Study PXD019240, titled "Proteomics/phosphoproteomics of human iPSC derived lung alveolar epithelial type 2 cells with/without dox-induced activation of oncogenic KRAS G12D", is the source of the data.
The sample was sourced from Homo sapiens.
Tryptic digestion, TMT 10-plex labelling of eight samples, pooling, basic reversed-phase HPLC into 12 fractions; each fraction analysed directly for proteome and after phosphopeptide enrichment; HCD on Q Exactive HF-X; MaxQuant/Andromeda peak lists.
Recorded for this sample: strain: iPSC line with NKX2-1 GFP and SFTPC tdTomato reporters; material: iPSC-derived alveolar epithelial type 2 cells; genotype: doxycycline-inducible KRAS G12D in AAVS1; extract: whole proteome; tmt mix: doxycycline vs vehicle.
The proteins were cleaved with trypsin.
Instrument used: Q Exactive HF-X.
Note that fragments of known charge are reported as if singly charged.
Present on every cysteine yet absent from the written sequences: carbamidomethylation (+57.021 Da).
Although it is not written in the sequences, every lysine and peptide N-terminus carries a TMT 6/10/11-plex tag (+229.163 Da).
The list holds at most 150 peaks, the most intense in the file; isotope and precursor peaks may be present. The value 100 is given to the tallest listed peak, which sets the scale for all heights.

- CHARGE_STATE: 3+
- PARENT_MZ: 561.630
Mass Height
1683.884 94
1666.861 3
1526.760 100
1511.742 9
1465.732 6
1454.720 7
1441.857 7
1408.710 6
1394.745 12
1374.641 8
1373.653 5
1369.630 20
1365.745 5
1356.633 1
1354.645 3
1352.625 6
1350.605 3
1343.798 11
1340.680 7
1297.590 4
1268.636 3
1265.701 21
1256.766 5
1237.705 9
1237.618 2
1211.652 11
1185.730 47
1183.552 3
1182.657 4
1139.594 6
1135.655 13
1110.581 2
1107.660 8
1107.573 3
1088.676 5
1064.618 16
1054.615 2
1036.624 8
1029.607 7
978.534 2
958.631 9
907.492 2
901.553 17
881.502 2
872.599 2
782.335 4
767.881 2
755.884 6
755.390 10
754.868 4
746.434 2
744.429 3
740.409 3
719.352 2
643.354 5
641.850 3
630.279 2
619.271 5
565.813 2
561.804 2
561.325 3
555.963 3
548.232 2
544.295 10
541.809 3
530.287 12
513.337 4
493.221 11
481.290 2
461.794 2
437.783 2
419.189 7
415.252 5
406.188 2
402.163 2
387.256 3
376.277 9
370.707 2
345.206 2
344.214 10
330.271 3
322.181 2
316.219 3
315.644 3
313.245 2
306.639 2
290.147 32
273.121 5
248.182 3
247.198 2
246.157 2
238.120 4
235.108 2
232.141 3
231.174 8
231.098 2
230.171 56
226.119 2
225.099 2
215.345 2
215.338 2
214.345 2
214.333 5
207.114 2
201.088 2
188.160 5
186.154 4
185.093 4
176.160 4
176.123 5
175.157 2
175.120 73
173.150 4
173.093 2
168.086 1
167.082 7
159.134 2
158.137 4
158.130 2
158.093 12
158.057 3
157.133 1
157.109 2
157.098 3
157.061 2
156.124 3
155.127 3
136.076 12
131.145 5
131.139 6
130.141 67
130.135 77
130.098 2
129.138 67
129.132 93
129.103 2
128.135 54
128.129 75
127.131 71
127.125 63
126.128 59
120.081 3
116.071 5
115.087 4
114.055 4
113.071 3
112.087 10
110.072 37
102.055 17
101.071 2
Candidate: NAEKYAEEDR (prob. 99%)
Calculated monoisotopic mass: 1681.8677 Da
Share of listed intensity explained: 58%
Bonds covered: 9 of 9
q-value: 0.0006
Protein match: Stress-70 protein, mitochondrial (HSPA9, P38646)
Protein positions: 564-573
Taxon: Homo sapiens
Measured neutral mass: 1681.868 Da
Residues the ladder does not order: none
Peak labels:
102.055: immonium E
112.087: immonium R-NH3
126.128: reporter
127.125: reporter
127.131: reporter
128.129: reporter
128.135: reporter
129.132: reporter
129.138: reporter
130.135: reporter
130.141: reporter
131.139: reporter
131.145: reporter
136.076: immonium Y
157.109: y1-H2O+
158.093: y1-NH3+
175.120: y1+
176.123: y1+ 13C
230.171: intact tag
231.174: intact tag 13C
273.121: y2-NH3+
290.147: y2+
316.219: a1+
344.214: b1+
387.256: a2+
402.163: y3-NH3+
415.252: b2+
419.189: y3+
544.295: b3+
548.232: y4+
619.271: y5+
782.335: y6+
901.553: b4+
1036.624: a5+
1064.618: b5+
1107.660: a6+
1135.655: b6+
1139.594: y7+
1268.636: y8+